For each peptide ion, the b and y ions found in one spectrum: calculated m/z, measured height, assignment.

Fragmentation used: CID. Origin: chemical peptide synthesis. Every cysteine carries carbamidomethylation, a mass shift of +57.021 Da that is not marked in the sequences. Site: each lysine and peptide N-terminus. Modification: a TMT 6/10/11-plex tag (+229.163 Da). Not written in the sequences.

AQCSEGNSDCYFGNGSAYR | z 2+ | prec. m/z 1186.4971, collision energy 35
1. 1963.77/2 [b(16)]
2. 1943.73/11 [y(17)]
3. 1876.74/1 [b(15)]
4. 1819.72/10 [b(14)]
5. 1783.70/14 [y(16)]
6. 1705.68/5 [b(13)]
7. 1696.67/9 [y(15)]
8. 1648.66/24 [b(12)]
9. 1567.62/49 [y(14)]
10. 1510.60/9 [y(13)]
11. 1501.59/19 [b(11)]
12. 1396.56/19 [y(12)]
13. 1338.53/16 [b(10)]
14. 1309.53/15 [y(11)]
15. 1194.50/100 [y(10)]
16. 1063.47/15 [b(8)]
17. 1036.40/3 [y(18)++]
18. 1034.47/17 [y(9)]
19. 976.44/36 [b(7)]
20. 871.41/25 [y(8)]
21. 862.39/14 [b(6)]
22. 805.37/57 [b(5)]
23. 724.34/26 [y(7)]
24. 676.33/13 [b(4)]
25. 667.32/5 [y(6)]
26. 589.30/23 [b(3)]
27. 553.27/9 [y(5)]
28. 496.25/3 [y(4)]
29. 429.27/16 [b(2)]
30. 409.22/3 [y(3)]

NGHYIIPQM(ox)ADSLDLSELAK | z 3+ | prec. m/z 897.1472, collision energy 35
1. 1390.76/3 [y(11)]
2. 1319.73/3 [y(10)]
3. 1299.67/9 [b(9)]
4. 1204.70/12 [y(9)]
5. 1173.61/3 [y(19)++]
6. 1157.58/41 [b(19)++]
7. 1152.64/3 [b(8)]
8. 1145.10/3 [y(18)++]
9. 1122.06/41 [b(18)++]
10. 1117.67/9 [y(8)]
11. 1076.57/3 [y(17)++]
12. 1065.52/28 [b(17)++]
13. 1024.58/6 [b(7)]
14. 1004.58/22 [y(7)]
15. 1001.00/9 [b(16)++]
16. 957.49/25 [b(15)++]
17. 938.50/12 [y(15)++]
18. 927.52/100 [b(6)]
19. 900.94/6 [b(14)++]
20. 889.56/12 [y(6)]
21. 881.96/41 [y(14)++]
22. 843.43/16 [b(13)++]
23. 833.43/22 [y(13)++]
24. 814.44/31 [b(5)]
25. 786.89/9 [b(12)++]
26. 776.47/38 [y(5)]
27. 769.40/6 [y(12)++]
28. 743.37/12 [b(11)++]
29. 701.36/9 [b(4)]
30. 689.44/22 [y(4)]
31. 685.86/6 [b(10)++]
32. 660.37/3 [y(10)++]
33. 650.34/6 [b(9)++]
34. 602.85/6 [y(9)++]
35. 576.82/3 [b(8)++]
36. 560.40/25 [y(3)]
37. 559.34/12 [y(8)++]
38. 538.29/6 [b(3)]
39. 464.27/6 [b(6)++]
40. 447.31/25 [y(2)]
41. 407.72/3 [b(5)++]
42. 376.28/38 [y(1)]
43. 345.22/3 [y(4)++]

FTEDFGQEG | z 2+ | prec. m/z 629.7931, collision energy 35
1. 1054.50/92 [b(7)]
2. 926.45/31 [b(6)]
3. 869.42/100 [b(5)]
4. 781.30/12 [y(7)]
5. 722.36/38 [b(4)]
6. 652.26/8 [y(6)]
7. 607.33/77 [b(3)]
8. 537.23/27 [y(5)]
9. 478.29/15 [b(2)]
10. 390.16/15 [y(4)]
11. 377.24/8 [b(1)]
12. 333.14/12 [y(3)]
13. 205.08/15 [y(2)]

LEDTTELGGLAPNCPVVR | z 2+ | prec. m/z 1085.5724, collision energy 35
1. 1996.03/6 [b(17)]
2. 1827.89/10 [y(17)]
3. 1700.84/8 [b(14)]
4. 1698.85/17 [y(16)]
5. 1583.82/58 [y(15)]
6. 1540.81/6 [b(13)]
7. 1482.77/15 [y(14)]
8. 1381.73/17 [y(13)]
9. 1329.71/79 [b(11)]
10. 1258.67/46 [b(10)]
11. 1252.68/46 [y(12)]
12. 1145.59/29 [b(9)]
13. 1139.60/67 [y(11)]
14. 1088.57/6 [b(8)]
15. 1031.55/48 [b(7)]
16. 1025.56/15 [y(9)]
17. 918.46/63 [b(6)]
18. 914.45/2 [y(17)++]
19. 912.47/50 [y(8)]
20. 841.43/100 [y(7)]
21. 789.42/10 [b(5)]
22. 744.38/2 [y(6)]
23. 688.37/10 [b(4)]
24. 630.34/8 [y(5)]
25. 587.32/69 [b(3)]
26. 472.30/15 [b(2)]
27. 470.31/8 [y(4)]
28. 373.26/2 [y(3)]
29. 343.25/6 [b(1)]

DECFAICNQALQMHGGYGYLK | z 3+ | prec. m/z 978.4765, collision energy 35
1. 1679.77/6 [b(12)]
2. 1551.71/12 [b(11)]
3. 1495.79/6 [y(11)]
4. 1438.63/19 [b(10)]
5. 1382.71/19 [y(10)]
6. 1367.59/19 [b(9)]
7. 1295.12/31 [y(20)++]
8. 1279.58/31 [b(20)++]
9. 1254.65/25 [y(9)]
10. 1239.53/19 [b(8)]
11. 1230.59/25 [y(19)++]
12. 1223.03/25 [b(19)++]
13. 1150.58/19 [y(18)++]
14. 1141.50/25 [b(18)++]
15. 1125.49/25 [b(7)]
16. 1123.61/56 [y(8)]
17. 1112.99/19 [b(17)++]
18. 1077.05/6 [y(17)++]
19. 1041.53/12 [y(16)++]
20. 1031.46/25 [b(16)++]
21. 1002.95/31 [b(15)++]
22. 986.55/62 [y(7)]
23. 965.46/62 [b(6)]
24. 929.53/100 [y(6)]
25. 904.97/38 [y(14)++]
26. 872.51/50 [y(5)]
27. 852.38/50 [b(5)]
28. 783.92/19 [y(12)++]
29. 781.34/25 [b(4)]
30. 748.40/38 [y(11)++]
31. 709.44/50 [y(4)]
32. 691.86/12 [y(10)++]
33. 652.42/12 [y(3)]
34. 634.27/19 [b(3)]
35. 627.83/12 [y(9)++]
36. 562.31/19 [y(8)++]
37. 489.36/25 [y(2)]
38. 474.24/19 [b(2)]
39. 376.28/75 [y(1)]
40. 345.20/44 [b(1)]

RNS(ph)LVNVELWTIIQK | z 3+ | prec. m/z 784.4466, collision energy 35
1. 1520.78/2 [b(10)]
2. 1472.87/2 [y(10)]
3. 1334.70/3 [b(9)]
4. 1259.76/7 [y(8)]
5. 1221.62/3 [b(8)]
6. 1130.71/10 [y(7)]
7. 1092.58/6 [b(7)]
8. 1017.63/20 [y(6)]
9. 993.51/8 [b(6)]
10. 988.53/67 [b(14)++]
11. 983.53/5 [y(14)++]
12. 926.51/7 [y(13)++]
13. 924.50/85 [b(13)++]
14. 879.47/10 [b(5)]
15. 867.96/30 [b(12)++]
16. 843.01/4 [y(12)++]
17. 831.55/49 [y(5)]
18. 811.42/9 [b(11)++]
19. 786.47/1 [y(11)++]
20. 760.89/73 [b(10)++]
21. 736.94/45 [y(10)++]
22. 730.50/81 [y(4)]
23. 679.92/11 [y(9)++]
24. 667.86/75 [b(9)++]
25. 667.31/10 [b(3)]
26. 630.38/6 [y(8)++]
27. 617.42/100 [y(3)]
28. 611.31/53 [b(8)++]
29. 546.79/16 [b(7)++]
30. 509.32/4 [y(6)++]
31. 504.33/59 [y(2)]
32. 500.31/7 [b(2)]
33. 497.26/14 [b(6)++]
34. 440.24/6 [b(5)++]
35. 416.28/2 [y(5)++]
36. 390.70/2 [b(4)++]
37. 386.27/5 [b(1)]
38. 376.28/81 [y(1)]
39. 365.75/2 [y(4)++]
40. 309.21/4 [y(3)++]

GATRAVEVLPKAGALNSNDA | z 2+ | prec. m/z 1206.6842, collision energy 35
1. 1797.99/2 [y(16)]
2. 1780.08/1 [b(14)]
3. 1709.05/1 [b(13)]
4. 1652.03/5 [b(12)]
5. 1627.89/3 [y(14)]
6. 1580.99/7 [b(11)]
7. 1498.84/8 [y(13)]
8. 1399.77/11 [y(12)]
9. 1286.69/51 [y(11)]
10. 1223.73/1 [b(10)]
11. 1189.64/6 [y(10)]
12. 1162.16/100 [b(19)++]
13. 1126.68/65 [b(9)]
14. 1104.65/23 [b(18)++]
15. 1063.59/2 [y(19)++]
16. 1047.63/5 [b(17)++]
17. 1028.07/1 [y(18)++]
18. 1013.59/20 [b(8)]
19. 1004.11/27 [b(16)++]
20. 947.09/15 [b(15)++]
21. 914.53/26 [b(7)]
22. 890.55/19 [b(14)++]
23. 855.03/12 [b(13)++]
24. 832.38/1 [y(9)]
25. 826.52/15 [b(12)++]
26. 791.00/11 [b(11)++]
27. 785.48/6 [b(6)]
28. 686.41/2 [b(5)]
29. 615.38/3 [b(4)]